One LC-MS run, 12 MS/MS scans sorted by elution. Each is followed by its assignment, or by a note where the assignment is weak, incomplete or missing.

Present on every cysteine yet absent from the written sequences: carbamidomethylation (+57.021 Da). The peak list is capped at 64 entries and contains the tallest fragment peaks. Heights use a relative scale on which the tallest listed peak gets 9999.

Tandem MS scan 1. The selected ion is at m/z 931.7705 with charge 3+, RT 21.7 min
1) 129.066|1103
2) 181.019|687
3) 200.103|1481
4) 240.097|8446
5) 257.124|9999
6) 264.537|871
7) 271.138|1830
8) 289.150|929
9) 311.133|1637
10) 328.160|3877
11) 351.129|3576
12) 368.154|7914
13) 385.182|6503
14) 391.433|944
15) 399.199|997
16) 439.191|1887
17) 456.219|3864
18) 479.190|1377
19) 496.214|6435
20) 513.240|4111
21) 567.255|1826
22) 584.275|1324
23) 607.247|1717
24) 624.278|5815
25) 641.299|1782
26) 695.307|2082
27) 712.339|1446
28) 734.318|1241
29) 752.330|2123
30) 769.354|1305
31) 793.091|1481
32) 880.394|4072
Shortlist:
1. QQQQFSSLDDKPQFPGAS[+79.9663]AEFIDK selected as M+2, 20%
2. IHTGEKPYSCSQCGKNFRQNSHR selected as M+2, 5%
The fragments do not clearly separate these candidates.
Precursor neutral mass: 2792.290 Da (M+2 peak)
Peak labels under the best match: 695.31 (y12++), 257.12 (b2), 385.18 (b3), 513.24 (b4), 240.10 (b2-NH3), 368.15 (b3-NH3), 496.21 (b4-NH3), 129.07 (internal GA)

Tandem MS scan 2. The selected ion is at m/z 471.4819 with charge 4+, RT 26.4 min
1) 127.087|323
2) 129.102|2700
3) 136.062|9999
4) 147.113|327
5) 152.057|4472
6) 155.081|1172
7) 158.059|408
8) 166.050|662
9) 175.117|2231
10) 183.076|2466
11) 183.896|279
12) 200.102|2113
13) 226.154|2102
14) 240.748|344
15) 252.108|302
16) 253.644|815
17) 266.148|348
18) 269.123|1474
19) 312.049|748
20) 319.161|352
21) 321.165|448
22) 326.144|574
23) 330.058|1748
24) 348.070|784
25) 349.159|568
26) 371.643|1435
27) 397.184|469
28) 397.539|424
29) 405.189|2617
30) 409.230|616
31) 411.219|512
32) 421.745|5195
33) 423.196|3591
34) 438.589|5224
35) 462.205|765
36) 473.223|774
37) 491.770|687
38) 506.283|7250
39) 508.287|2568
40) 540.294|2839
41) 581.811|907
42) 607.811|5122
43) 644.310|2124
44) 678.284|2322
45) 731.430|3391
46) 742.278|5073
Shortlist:
1. PGGGPGLST[+79.9663]PGGHPKPPHR, 90%
2. PGGGPGLS[+79.9663]TPGGHPKPPHR, 10%
Too few site-determining ions to place the modification firmly.
Theoretical neutral mass: 1881.8999 Da
Protein match: Splicing factor, proline- and glutamine-rich (SFPQ, P23246)
Precursor neutral mass: 1881.898 Da
Peak labels under the best match: 175.12 (y1), 409.23 (y3), 506.28 (y4), 253.64 (y4++), 731.43 (y6), 491.77 (y9++), 540.29 (y10++), 155.08 (b2), 269.12 (b4), 423.20 (b6), 581.81 (y11-H3PO4++), 405.19 (b6-H2O), 127.09 (a2), 252.11 (internal GGH), 349.16 (internal PGGH)

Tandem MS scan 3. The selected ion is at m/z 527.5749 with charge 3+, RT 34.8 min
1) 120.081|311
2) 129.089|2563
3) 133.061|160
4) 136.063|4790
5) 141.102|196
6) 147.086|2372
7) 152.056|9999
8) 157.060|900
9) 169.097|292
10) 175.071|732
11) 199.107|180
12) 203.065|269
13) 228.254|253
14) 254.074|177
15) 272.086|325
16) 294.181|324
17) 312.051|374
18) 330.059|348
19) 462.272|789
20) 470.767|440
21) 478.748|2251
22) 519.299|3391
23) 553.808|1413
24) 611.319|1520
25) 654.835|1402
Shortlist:
1. SSSDS[+79.9663]PPRPQPAFK, 90%
Theoretical neutral mass: 1579.7032 Da
Protein match: Reticulon-4 (RTN4, Q9NQC3)
Precursor neutral mass: 1579.703 Da
Specificity: one end was not made by the enzyme
Peak labels: 294.18 (y2), 462.27 (y4), 470.77 (y8++), 519.30 (y9++), 175.07 (b2), 553.81 (y10-H3PO4++), 611.32 (y11-H3PO4++), 654.84 (y12-H3PO4++), 157.06 (b2-H2O), 120.08 (Imm-F)

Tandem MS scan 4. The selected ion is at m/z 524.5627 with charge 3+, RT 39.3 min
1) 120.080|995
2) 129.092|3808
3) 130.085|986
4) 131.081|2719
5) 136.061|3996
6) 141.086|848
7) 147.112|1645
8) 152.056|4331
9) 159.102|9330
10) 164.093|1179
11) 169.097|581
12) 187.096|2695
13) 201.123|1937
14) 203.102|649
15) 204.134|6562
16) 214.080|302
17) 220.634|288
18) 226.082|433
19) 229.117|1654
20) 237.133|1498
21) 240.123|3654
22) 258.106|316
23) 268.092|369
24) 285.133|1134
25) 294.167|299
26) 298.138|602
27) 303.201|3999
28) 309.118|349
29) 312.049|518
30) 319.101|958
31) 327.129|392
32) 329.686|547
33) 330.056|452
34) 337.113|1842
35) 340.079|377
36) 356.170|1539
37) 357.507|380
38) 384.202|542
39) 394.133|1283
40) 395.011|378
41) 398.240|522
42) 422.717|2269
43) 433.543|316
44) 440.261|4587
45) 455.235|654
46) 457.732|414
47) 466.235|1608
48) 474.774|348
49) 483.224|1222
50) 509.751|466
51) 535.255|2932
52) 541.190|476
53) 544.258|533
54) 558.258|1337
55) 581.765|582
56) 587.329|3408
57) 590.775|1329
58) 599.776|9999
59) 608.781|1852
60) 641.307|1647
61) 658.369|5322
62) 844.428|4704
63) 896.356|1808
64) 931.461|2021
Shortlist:
1. ASVES[+79.9663]SSGEAFHVGK, 98%
Theoretical neutral mass: 1570.6665 Da
Protein match: Alpha-2-HS-glycoprotein (AHSG, P12763)
Precursor neutral mass: 1570.666 Da
Specificity: one end was not made by the enzyme
Peak labels: 147.11 (y1), 204.13 (y2), 303.20 (y3), 440.26 (y4), 220.63 (y4++), 587.33 (y5), 294.17 (y5++), 658.37 (y6), 329.69 (y6++), 844.43 (y8), 422.72 (y8++), 931.46 (y9), 466.24 (y9++), 509.75 (y10++), 130.09 (y1-NH3), 544.26 (y11-H3PO4++), 608.78 (y12-H3PO4++), 131.08 (a2), 258.11 (internal GEA), 356.17 (internal AFH), 384.20 (internal FHV), 455.24 (internal AFHV), 120.08 (Imm-F)

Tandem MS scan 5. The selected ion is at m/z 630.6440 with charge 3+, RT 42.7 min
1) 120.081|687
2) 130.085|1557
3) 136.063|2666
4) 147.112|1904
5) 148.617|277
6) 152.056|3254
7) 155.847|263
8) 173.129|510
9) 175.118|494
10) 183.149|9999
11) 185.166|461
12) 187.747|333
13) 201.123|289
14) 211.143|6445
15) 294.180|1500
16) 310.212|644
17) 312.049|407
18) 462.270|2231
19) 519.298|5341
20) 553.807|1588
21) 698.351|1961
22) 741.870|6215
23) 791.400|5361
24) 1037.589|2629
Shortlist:
1. PLVSSSDS[+79.9663]PPRPQPAFK, 90%
Theoretical neutral mass: 1888.9084 Da
Protein match: Reticulon-4 (RTN4, Q9NQC3)
Precursor neutral mass: 1888.910 Da
Specificity: one end was not made by the enzyme
Peak labels: 147.11 (y1), 294.18 (y2), 462.27 (y4), 1037.59 (y9), 519.30 (y9++), 211.14 (b2), 310.21 (b3), 130.09 (y1-NH3), 553.81 (y10-H3PO4++), 698.35 (y13-H3PO4++), 741.87 (y14-H3PO4++), 791.40 (y15-H3PO4++), 183.15 (a2), 120.08 (Imm-F)

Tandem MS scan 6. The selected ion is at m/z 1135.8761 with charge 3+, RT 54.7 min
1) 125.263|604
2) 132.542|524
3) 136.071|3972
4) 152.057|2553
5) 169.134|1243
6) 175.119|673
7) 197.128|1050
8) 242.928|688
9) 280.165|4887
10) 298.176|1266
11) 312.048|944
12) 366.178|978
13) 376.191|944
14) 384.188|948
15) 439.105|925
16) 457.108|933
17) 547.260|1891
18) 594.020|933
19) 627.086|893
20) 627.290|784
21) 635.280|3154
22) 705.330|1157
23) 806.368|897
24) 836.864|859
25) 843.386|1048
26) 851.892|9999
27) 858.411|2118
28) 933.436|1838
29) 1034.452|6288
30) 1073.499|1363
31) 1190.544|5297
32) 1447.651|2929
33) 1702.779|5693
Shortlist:
1. GIPGFGNTGNISGAPVTYPSAGAQ[+0.9840]GVNNTASGNNSR, 85%
Theoretical neutral mass: 3404.5981 Da
Protein match: ATP-dependent RNA helicase DDX42 (DDX42, Q86XP3)
Precursor neutral mass: 3404.606 Da
Peak labels: 175.12 (y1), 376.19 (y3), 547.26 (y5), 705.33 (y7), 806.37 (y8), 1034.45 (y10), 1190.54 (y12), 1447.65 (y15), 1702.78 (y18), 851.89 (y18++), 933.44 (y19++), 843.39 (y18-NH3++), 1073.50 (y22-NH3++), 169.13 (internal PV-CO), 197.13 (internal PV), 280.17 (internal PVT-H2O), 298.18 (internal PVT), 384.19 (internal PSAGA)

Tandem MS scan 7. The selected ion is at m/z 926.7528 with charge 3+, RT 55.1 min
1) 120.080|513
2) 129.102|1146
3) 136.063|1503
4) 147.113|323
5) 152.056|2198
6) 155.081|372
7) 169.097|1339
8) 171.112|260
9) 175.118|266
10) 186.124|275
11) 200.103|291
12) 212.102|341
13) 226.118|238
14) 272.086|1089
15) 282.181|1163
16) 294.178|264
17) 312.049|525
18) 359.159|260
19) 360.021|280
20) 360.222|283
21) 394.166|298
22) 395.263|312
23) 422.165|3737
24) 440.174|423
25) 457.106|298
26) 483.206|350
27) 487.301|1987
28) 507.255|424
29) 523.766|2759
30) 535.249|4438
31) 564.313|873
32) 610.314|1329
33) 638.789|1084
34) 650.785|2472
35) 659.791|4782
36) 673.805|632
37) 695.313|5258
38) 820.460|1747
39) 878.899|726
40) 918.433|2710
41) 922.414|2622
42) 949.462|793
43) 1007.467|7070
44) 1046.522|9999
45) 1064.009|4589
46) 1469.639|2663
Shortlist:
1. S[+79.9663]SDPALIGLSTSVSDSNFSSEEPSRK selected as M+1, 55%
2. SS[+79.9663]DPALIGLSTSVSDSNFSSEEPSRK selected as M+1, 35%
Too few site-determining ions to place the modification firmly.
Protein match: Partitioning defective 3 homolog (PARD3, Q8TEW0)
Precursor neutral mass: 2777.237 Da (M+1 peak)
Peak labels under the best match: 147.11 (y1), 487.30 (y4), 1469.64 (y13), 878.90 (y16++), 922.41 (y17++), 1007.47 (y19++), 1064.01 (y20++), 129.10 (y1-H2O), 272.09 (b3-H3PO4), 440.17 (b5-H3PO4), 282.18 (internal PAL), 395.26 (internal PALI), 120.08 (Imm-F)

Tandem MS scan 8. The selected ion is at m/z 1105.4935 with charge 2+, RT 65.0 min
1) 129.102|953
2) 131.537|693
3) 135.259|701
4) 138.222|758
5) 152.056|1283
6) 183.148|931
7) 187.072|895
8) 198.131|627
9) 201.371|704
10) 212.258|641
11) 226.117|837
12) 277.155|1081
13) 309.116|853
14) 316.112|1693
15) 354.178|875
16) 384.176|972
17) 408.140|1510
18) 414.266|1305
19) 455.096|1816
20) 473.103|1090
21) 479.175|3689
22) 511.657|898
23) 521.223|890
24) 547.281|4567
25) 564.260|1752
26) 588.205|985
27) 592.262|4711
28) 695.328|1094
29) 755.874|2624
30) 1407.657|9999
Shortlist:
1. ADEYLIPQQGFFSS[+79.9663]PSTSR, 75%
2. ADEYLIPQQGFFS[+79.9663]SPSTSR, 10%
Too few site-determining ions to place the modification firmly.
Protein match: Epidermal growth factor receptor (EGFR, P00533)
Precursor neutral mass: 2208.972 Da
Peak labels under the best match: 547.28 (y5), 187.07 (b2), 316.11 (b3), 479.18 (b4), 592.26 (b5), 1407.66 (y13-H3PO4), 564.26 (a5), 226.12 (internal PQ), 277.16 (internal YL), 354.18 (internal PQQ), 408.14 (internal DEY), 521.22 (internal DEYL)

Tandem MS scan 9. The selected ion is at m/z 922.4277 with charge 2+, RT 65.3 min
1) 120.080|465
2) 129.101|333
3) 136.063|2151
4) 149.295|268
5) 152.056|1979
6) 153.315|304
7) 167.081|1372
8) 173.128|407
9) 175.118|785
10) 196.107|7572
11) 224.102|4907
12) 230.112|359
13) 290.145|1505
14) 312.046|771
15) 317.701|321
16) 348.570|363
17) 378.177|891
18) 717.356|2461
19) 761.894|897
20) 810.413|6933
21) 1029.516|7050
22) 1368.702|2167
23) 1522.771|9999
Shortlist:
1. GS[+79.9663]PPGPELPIETALDDR, 90%
Theoretical neutral mass: 1842.8401 Da
Protein match: Partitioning defective 3 homolog (PARD3, Q8TEW0)
Precursor neutral mass: 1842.841 Da
Specificity: one end was not made by the enzyme
Peak labels: 175.12 (y1), 290.15 (y2), 1029.52 (y9), 1368.70 (y12), 1522.77 (y14), 761.89 (y14++), 810.41 (y15++), 224.10 (b3-H3PO4), 378.18 (b5-H3PO4), 717.36 (b8-H3PO4)

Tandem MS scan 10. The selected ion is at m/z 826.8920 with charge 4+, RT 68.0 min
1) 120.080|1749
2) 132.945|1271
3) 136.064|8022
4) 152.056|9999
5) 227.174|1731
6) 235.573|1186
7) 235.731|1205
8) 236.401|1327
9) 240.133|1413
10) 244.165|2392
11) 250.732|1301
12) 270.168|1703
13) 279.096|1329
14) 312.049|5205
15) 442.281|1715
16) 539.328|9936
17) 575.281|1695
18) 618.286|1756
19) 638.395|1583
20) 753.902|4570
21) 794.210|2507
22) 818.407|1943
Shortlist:
1. AAPPPDS[+79.9663]PPAEDVYDVPPPAPDLYDVPPGLR, 45%
2. AAPPPDSPPAEDVY[+79.9663]DVPPPAPDLYDVPPGLR, 10%
Too few site-determining ions to place the modification firmly.
Precursor neutral mass: 3303.539 Da
Peak labels under the best match: 442.28 (y4), 539.33 (y5), 270.17 (y5++), 638.40 (y6), 753.90 (y14++), 240.13 (b3), 618.29 (b7-H3PO4), 575.28 (internal PPPAPD)

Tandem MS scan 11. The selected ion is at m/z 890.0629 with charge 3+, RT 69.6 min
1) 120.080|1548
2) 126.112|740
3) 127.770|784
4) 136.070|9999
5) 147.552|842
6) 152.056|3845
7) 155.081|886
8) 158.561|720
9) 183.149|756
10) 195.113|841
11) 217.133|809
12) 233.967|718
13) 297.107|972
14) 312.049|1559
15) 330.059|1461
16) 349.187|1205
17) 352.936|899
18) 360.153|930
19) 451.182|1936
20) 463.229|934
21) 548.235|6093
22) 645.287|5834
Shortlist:
1. FDPFGPIGTS[+79.9663]PPGPNPDHLPPPGYD, 55%
2. FDPFGPIGT[+79.9663]SPPGPNPDHLPPPGYD, 5%
Too few site-determining ions to place the modification firmly.
Precursor neutral mass: 2667.167 Da
Peak labels under the best match: 297.11 (y2), 451.18 (y4), 548.24 (y5), 645.29 (y6), 360.15 (b3), 349.19 (internal PPGP), 463.23 (internal PDHL), 120.08 (Imm-F)

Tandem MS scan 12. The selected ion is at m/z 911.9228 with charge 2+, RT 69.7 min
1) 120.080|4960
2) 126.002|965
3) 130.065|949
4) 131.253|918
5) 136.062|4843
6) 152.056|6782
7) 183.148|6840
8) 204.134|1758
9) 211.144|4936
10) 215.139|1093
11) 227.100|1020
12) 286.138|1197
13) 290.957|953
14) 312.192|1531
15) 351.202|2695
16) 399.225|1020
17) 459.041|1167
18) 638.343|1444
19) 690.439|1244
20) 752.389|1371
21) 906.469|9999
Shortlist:
1. PLTGFSFS[+79.9663]PGNSSLFGK, 70%
2. PLTGFS[+79.9663]FSPGNSSLFGK, 20%
Too few site-determining ions to place the modification firmly.
Protein match: Nuclear pore complex protein Nup50 (NUP50, Q9UKX7)
Precursor neutral mass: 1821.831 Da
Peak labels under the best match: 204.13 (y2), 351.20 (y3), 638.34 (y6), 752.39 (y7), 906.47 (y9), 211.14 (b2), 312.19 (b3), 183.15 (a2), 215.14 (internal LT), 120.08 (Imm-F)

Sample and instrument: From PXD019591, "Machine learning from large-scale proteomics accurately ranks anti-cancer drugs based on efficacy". The biological material was derived from Homo sapiens. Proteomic and phosphoproteomic profiling of a panel of AML, esophageal and hepatocellular carcinoma cell lines, each grown in three independent cultures, to train a machine learning model that ranks anti-cancer drugs by efficacy. Runs are basal profiles without drug treatment. Sample conditions: material: cancer cell line. The sample was digested using trypsin. What were the spectra measured on? Q Exactive Plus.